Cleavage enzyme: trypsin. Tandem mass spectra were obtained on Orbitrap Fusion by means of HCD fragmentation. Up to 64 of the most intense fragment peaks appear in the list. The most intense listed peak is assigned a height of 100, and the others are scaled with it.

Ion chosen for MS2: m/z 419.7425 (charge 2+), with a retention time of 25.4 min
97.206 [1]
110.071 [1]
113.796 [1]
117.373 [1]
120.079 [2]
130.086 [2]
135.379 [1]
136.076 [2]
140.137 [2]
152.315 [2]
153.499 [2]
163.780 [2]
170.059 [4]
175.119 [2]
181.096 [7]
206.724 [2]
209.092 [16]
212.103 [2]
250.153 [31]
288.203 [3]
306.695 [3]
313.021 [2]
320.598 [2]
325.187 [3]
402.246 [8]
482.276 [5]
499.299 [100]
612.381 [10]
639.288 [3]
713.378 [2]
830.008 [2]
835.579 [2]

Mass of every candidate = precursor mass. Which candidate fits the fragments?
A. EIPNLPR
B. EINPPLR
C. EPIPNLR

The peptide is EPIPNLR (C).

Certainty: very high
What each peak is: y4 (499.299) | y4^2 (250.153) | b2-H2O (209.092) | y5 (612.381) | y3 (402.246) | y4-NH3 (482.276) | y2 (288.203) | internal IPN (325.187) | y5^2 (306.695) | internal PN (212.103) | y1 (175.119)